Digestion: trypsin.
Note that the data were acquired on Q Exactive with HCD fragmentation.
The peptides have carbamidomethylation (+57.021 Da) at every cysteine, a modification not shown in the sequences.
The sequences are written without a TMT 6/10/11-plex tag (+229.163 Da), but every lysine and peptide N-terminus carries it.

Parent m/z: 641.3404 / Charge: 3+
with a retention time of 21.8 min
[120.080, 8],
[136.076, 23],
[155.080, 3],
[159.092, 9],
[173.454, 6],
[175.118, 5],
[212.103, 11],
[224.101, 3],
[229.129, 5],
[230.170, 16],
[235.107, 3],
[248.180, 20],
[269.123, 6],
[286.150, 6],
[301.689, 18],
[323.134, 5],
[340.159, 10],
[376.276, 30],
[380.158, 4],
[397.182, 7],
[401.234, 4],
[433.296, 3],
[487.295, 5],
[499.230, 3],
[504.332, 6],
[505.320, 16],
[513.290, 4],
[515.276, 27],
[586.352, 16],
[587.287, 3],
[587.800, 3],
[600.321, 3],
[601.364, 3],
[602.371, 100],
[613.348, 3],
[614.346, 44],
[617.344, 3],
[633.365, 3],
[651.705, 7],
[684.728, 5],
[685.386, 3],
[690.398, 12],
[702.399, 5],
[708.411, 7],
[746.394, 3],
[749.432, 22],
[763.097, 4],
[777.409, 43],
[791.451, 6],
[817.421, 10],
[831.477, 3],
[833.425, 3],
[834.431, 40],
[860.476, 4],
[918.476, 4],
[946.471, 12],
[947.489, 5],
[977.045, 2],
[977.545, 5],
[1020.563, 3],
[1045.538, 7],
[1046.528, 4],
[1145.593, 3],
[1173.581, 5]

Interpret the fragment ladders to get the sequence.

The precursor, m/z 641.3404 with charge state 3+, has neutral mass 1920.999 Da.

y ions in order from the C-terminus, measured from water plus a proton (19.018):
y1 376.276: +357.258 = K(+229.16)
y2 505.320: +129.044 = E
y3 602.371: +97.051 = P
y4 749.432: +147.061 = F
Gap between the last y ion and the whole peptide (MH+): 1172.57 = a gap of unknown composition

The b-ion series, read from the N-terminus, with a start of 1.007 (one proton):
b2 401.234: +400.227 = perhaps G + N, after taking off the terminal +229.16 (order unknown)
b3 515.276: +114.042 = N
b4 614.346: +99.070 = V
b5 777.409: +163.063 = Y
b6 834.431: +57.022 = G
b ion 1173.581: +339.150 = a gap of unknown composition

From these steps alone: (400.227 Da)NVYG(339.150 Da)FPEK.

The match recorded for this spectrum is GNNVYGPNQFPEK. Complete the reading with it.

400.227 Da is (tmt)-GN, whose residues add up to 400.227.
339.150 Da is PNQ, whose residues add up to 339.154.
Calculated mass 1921.010 Da; observed 1920.999 Da.

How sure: 0.90
Fragment annotation: y1 (376.276) | y2 (505.320) | y3 (602.371) | y3 2+ (301.689) | y4 (749.432) | b2 (401.234) | b3 (515.276) | b4 (614.346) | b5 (777.409) | b6 (834.431) | b9 (1173.581) | y5-NH3 (860.476) | a4 (586.352) | a9 (1145.593) | GP internal (155.080) | PN internal (212.103) | GPN internal (269.123) | PNQ internal (340.159) | GPNQ internal (397.182) | imm F (120.080) | imm Y (136.076) | cleaved tag (230.170)
Further peaks fit a co-eluting peptide: SAQSVDEWTGEQK, 3+, precursor 641.67. Ions: y2 (504.332) | y4 (690.398) | b5 (702.399) | y5 (791.451) | b6 (817.421) | b7 (946.471)